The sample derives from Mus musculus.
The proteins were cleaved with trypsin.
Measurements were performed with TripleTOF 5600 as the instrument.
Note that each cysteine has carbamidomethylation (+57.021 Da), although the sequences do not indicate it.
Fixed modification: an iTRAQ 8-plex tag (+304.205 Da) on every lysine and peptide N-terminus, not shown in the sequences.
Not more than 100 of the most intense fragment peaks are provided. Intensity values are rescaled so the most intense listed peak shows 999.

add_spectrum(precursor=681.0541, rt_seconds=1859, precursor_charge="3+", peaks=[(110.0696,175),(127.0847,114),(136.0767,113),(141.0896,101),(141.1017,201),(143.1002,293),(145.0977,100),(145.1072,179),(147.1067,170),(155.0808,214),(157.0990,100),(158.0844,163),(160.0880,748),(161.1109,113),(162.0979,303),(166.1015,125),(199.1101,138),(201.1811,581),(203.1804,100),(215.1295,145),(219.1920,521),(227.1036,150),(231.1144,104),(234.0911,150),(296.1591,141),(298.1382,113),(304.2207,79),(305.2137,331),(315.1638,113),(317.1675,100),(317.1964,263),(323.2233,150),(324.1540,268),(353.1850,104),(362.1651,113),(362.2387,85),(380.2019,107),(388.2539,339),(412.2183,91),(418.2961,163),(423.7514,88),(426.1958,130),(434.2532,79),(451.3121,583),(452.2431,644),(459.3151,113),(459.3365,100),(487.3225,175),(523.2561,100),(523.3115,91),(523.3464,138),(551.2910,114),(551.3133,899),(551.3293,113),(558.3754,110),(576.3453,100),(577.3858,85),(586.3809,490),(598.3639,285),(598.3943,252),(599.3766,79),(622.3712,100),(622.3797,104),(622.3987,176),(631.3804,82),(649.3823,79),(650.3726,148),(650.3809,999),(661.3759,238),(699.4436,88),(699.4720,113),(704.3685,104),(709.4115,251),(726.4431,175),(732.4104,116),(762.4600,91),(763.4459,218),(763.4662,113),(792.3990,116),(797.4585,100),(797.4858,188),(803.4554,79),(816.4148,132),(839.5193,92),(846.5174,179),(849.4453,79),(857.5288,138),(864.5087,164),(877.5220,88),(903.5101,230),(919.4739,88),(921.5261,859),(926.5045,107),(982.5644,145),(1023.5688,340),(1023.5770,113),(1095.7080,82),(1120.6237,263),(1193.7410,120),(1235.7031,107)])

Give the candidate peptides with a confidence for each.
1. M[Oxidation]VVITGPPEAQFK | 99%

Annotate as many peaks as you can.
| m/z | ion |
|---|---|
| 298.1382 | int. PEA |
| 324.1540 | int. PPE |
| 426.1958 | int. PEAQ |
| 451.3121 | y1 |
| 452.2431 | b1 |
| 523.3115 | a2 |
| 551.3133 | b2 |
| 586.3809 | b3-CH4SO |
| 598.3943 | y2 |
| 622.3987 | a3 |
| 650.3809 | b3 |
| 709.4115 | y3-NH3 |
| 726.4431 | y3 |
| 763.4662 | b4 |
| 797.4858 | y4 |
| 846.5174 | b5-H2O |
| 857.5288 | b6-CH4SO |
| 864.5087 | b5 |
| 903.5101 | b6-H2O |
| 921.5261 | b6 |
| 926.5045 | y5 |
| 1023.5770 | y6 |
| 1120.6237 | y7 |

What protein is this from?
Insulin-like growth factor 2 mRNA-binding protein 1 (Igf2bp1, O88477), residues 453 to 465.

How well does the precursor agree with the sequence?
Calculation gives m/z 681.0586, hence an error of -6.6 ppm.

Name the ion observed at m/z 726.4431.
The ion y3 accounts for m/z 726.4431: the last 3 residues (QFK), charge 1+.